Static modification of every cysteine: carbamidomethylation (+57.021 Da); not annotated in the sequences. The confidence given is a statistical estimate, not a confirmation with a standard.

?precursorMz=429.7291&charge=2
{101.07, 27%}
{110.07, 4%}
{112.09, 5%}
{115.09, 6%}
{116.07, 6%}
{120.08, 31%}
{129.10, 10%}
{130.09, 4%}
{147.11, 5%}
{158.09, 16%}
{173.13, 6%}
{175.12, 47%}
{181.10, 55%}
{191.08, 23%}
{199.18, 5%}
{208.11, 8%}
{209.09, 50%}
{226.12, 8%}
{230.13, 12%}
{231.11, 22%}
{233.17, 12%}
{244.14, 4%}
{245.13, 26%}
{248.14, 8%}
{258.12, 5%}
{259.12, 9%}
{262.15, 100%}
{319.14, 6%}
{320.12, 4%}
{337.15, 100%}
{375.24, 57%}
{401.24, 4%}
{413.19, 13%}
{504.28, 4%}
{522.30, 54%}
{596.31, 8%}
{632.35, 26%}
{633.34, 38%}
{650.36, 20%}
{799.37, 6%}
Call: (pyro)-QPM(ox)KISR 95%
Formula: C36H63N11O11S | Monoisotopic mass: 857.4429 Da | Mass error: +0.8 ppm | Intensity explained: 58% | Bonds covered: 4 of 6 | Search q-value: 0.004 | From protein: SEC-C motif-containing protein (TPHV1_150004, A0A0B7GUB6) | Observed mass: 857.444 Da | Order not fixed by the main ion series: Q1-P2, M3-K4
Identified fragments:
  175.12 y1
  262.15 y2
  375.24 y3
  650.36 y5
  209.09 b2
  158.09 y1-NH3
  244.14 y2-H2O
  245.13 y2-NH3
  632.35 y5-H2O
  633.34 y5-NH3
  191.08 b2-H2O
  181.10 a2
  101.07 Imm-Q
  112.09 Imm-R-NH3

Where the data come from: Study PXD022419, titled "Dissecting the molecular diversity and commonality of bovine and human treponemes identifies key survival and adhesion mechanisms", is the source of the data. Proteolysis was carried out with trypsin. The instrument used was Q Exactive.